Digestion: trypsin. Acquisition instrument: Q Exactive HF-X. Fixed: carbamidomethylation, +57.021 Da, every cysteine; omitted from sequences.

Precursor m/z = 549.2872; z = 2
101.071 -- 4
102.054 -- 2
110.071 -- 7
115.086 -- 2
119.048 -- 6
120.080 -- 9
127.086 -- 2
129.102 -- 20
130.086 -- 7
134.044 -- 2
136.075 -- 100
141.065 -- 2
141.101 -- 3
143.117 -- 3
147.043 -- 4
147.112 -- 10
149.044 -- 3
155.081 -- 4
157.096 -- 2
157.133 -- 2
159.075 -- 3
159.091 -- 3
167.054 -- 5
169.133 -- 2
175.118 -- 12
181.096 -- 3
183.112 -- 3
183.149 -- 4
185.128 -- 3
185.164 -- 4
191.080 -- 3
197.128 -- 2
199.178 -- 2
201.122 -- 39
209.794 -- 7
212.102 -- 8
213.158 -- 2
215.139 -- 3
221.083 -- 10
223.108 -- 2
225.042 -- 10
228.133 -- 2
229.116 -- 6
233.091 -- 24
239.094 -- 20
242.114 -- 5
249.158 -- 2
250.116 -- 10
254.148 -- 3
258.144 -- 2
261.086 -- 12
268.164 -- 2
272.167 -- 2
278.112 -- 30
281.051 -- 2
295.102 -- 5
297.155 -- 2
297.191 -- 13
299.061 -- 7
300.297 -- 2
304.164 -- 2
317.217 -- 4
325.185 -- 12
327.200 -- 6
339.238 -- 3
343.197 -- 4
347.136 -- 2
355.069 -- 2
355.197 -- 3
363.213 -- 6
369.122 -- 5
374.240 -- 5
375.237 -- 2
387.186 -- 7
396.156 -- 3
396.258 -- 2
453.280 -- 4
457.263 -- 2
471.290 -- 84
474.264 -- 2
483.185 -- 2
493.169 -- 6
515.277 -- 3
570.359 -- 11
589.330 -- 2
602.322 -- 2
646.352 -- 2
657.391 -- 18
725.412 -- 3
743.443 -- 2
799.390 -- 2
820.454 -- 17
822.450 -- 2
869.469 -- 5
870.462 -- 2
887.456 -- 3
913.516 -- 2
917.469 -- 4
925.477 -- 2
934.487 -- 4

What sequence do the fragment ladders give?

The precursor at m/z 549.2872, charge 2+, has a neutral mass of 1096.560 Da.

y series, C-terminal residue first, counted from water plus a proton (19.018):
y1 147.112: +128.094 = K
y3 317.217: +170.105 = possibly A + V, or G + L/I
y4 374.240: +57.023 = G
y5 471.290: +97.050 = P
y6 570.359: +99.069 = V
y7 657.391: +87.032 = S
y8 820.454: +163.063 = Y
y9 934.487: +114.033 = N
Subtract the last y ion from the whole peptide (MH+): 163.08 = Y

These steps get as far as YNYSVPG[170.105]K, leaving the gaps open.

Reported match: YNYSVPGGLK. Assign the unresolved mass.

170.105 = GL (calculated 170.106)
Total: 1096.555 Da calculated, 1096.560 Da from the precursor.

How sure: near certain
Fragment annotation: 136.075 immonium Y; 471.290 y5+; 278.112 b2+; 129.102 y1-H2O+; 657.391 y7+; 820.454 y8+; 325.185 internal-PGGL; 261.086 b2-NH3+; 570.359 y6+; 147.112 y1+; 250.116 a2+; 212.102 internal-PGG; 130.086 y1-NH3+; 374.240 y4+; 317.217 y3+; 934.487 y9+; 155.081 internal-PG; 917.469 y9-NH3+; 254.148 internal-VPG; 197.128 internal-VP; 169.133 internal-VP-CO; 228.133 internal-GGL; 127.086 internal-PG-CO